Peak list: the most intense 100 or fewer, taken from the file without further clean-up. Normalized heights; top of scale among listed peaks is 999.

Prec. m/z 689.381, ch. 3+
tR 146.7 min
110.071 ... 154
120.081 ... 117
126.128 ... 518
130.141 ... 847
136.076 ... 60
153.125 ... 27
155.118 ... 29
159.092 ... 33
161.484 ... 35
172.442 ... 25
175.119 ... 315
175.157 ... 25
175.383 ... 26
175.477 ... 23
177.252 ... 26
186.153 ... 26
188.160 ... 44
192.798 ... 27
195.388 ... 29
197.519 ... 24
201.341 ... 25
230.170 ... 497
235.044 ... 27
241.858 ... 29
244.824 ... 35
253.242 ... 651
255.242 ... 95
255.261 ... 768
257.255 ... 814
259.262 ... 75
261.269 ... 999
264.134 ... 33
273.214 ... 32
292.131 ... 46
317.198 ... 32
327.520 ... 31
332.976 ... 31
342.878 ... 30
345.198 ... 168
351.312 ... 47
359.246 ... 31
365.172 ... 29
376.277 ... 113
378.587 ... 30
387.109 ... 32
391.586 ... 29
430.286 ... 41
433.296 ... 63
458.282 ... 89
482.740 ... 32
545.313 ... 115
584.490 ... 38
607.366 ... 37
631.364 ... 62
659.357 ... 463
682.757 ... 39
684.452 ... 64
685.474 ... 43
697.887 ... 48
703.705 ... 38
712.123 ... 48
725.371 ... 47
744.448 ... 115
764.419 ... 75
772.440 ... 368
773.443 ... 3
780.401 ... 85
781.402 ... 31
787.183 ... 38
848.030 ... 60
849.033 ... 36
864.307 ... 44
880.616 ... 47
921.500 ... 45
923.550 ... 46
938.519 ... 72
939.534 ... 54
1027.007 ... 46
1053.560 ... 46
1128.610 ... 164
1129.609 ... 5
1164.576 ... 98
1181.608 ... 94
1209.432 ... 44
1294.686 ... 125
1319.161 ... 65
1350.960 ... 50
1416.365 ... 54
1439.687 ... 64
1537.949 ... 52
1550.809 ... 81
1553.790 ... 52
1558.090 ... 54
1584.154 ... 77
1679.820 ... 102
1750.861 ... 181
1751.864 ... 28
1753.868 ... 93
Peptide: [+229.1629]-DLSNLIQDYK[+229.1629]QDR - 99%
Chemical formula: C84[13C]8H150N22[15N]2O29; Theoretical neutral mass: 2065.1210 Da; Share of listed intensity explained: 40%; Bonds covered: 9 of 12; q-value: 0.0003; From protein: Formin-binding protein 1 (MGAL_10B045185, A0A8B6GB63); Residues: 113-125; Measured neutral mass: 2065.121 Da; Residues the ladder does not order: Y9-D12
What each peak is: [(126.128, "reporter"), (130.141, "reporter"), (136.076, "imm(Y)"), (175.119, "y(1)"), (230.170, "whole tag"), (345.198, "b(1)"), (430.286, "a(2)"), (458.282, "b(2)"), (545.313, "b(3)"), (631.364, "a(4)"), (659.357, "b(4)"), (744.448, "a(5)"), (764.419, "internal QDYK[+229.1629]"), (772.440, "b(5)"), (773.443, "b(5) isotope"), (921.500, "y(5)-NH3"), (938.519, "y(5)"), (1053.560, "y(6)"), (1128.610, "b(8)"), (1129.609, "b(8) isotope"), (1164.576, "y(7)-NH3"), (1181.608, "y(7)"), (1294.686, "y(8)")]

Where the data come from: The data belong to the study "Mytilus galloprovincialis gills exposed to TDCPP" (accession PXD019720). The sample originates from Mytilus galloprovincialis. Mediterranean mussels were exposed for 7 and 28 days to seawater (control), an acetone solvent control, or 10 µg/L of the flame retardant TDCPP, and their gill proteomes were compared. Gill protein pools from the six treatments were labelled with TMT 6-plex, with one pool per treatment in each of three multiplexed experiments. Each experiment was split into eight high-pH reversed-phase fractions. The protease here was trypsin. Acquired on LTQ Orbitrap Elite.